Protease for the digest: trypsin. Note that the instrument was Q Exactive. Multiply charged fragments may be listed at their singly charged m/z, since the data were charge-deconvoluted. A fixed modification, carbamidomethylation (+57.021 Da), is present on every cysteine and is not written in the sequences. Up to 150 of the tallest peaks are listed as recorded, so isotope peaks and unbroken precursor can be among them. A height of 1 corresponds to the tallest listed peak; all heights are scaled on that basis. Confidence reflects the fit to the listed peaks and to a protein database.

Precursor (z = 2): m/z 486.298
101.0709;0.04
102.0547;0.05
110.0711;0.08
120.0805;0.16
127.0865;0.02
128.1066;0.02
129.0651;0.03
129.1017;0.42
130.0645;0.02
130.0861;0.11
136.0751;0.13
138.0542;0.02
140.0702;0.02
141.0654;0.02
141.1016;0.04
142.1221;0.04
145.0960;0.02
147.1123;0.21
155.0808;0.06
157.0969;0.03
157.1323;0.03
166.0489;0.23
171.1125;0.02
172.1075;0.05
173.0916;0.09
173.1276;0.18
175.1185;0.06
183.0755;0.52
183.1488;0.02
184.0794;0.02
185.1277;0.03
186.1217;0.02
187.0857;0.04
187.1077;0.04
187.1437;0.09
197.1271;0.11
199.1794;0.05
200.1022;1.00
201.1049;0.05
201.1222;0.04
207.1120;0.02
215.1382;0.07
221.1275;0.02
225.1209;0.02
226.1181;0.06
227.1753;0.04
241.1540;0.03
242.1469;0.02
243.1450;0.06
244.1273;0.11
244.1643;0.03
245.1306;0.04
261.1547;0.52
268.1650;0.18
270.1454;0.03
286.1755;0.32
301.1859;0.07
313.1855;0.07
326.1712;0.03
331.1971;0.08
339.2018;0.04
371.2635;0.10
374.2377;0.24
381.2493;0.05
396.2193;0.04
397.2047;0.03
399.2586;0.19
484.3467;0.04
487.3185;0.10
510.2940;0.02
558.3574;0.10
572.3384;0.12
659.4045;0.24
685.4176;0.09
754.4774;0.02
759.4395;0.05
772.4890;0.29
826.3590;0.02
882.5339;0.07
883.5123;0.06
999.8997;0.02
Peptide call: AQLTALINK
Match confidence: 0.99
Mods: none; Elemental formula: C43H78N12O13; Theoretical neutral mass: 970.5811 Da; Matched intensity: 71%; Backbone bonds with an ion: 7 of 8; Residues whose order the peaks leave open: A1-Q2
Assignments:
101.0709: Imm-Q
129.1017: y1-H2O
130.0861: y1-NH3
145.0960: internal TA-CO
147.1123: y1
155.0808: internal TA-H2O
157.1323: internal AL-CO
172.1075: a2
173.0916: internal TA
183.0755: b2-NH3
184.0794: b2-NH3 M+1
185.1277: internal AL
187.1437: internal LT-CO
197.1271: internal LT-H2O
199.1794: internal LI-CO
200.1022: b2
201.1049: b2 M+1
215.1382: internal LT
227.1753: internal LI
242.1469: internal QL
243.1450: y2-H2O
244.1273: y2-NH3
244.1643: y4²⁺
245.1306: y2-NH3 M+1
261.1547: y2
268.1650: internal LTA-H2O
286.1755: internal LTA
313.1855: b3
374.2377: y3
396.2193: b4-H2O
397.2047: b4-NH3
399.2586: internal LTAL
558.3574: y5
659.4045: y6
754.4774: y7-H2O
772.4890: y7
882.5339: y8-H2O
883.5123: y8-NH3